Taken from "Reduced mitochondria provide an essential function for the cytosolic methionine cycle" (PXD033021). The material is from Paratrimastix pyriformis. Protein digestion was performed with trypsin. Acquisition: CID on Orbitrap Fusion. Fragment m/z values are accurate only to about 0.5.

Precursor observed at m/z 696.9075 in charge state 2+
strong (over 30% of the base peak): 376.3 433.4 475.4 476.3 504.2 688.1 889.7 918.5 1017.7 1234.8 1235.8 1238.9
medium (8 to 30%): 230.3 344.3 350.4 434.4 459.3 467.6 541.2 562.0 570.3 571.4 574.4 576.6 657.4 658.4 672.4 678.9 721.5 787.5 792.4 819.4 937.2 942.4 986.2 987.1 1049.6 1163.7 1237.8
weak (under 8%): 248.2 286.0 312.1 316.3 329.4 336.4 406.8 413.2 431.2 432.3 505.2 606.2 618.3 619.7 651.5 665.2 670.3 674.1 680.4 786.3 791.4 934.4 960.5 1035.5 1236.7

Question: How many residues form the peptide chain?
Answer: Peptide length = 8 residues.

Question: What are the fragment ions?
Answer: y1+ = 376.3 | y2+ = 475.4 | y3+ = 574.4 | y4+ = 721.5 | y6+ = 889.7 | y7+ = 1049.6 | b1+ = 344.3 | b2+ = 504.2 | b4+ = 672.4 | b5+ = 819.4 | b6+ = 918.5 | b7+ = 1017.7 | a1+ = 316.3 | a5+ = 791.4 | prec-H2O++ = 688.1 | b2+ isotope = 505.2

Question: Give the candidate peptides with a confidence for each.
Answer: [TMT6plex]-NC[Carbamidomethyl]PAFVVK[TMT6plex] - very high, 99%

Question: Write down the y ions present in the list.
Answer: y1, y2, y3, y4, y6 and y7.

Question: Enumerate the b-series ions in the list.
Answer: b1, b2, b4, b5, b6 and b7.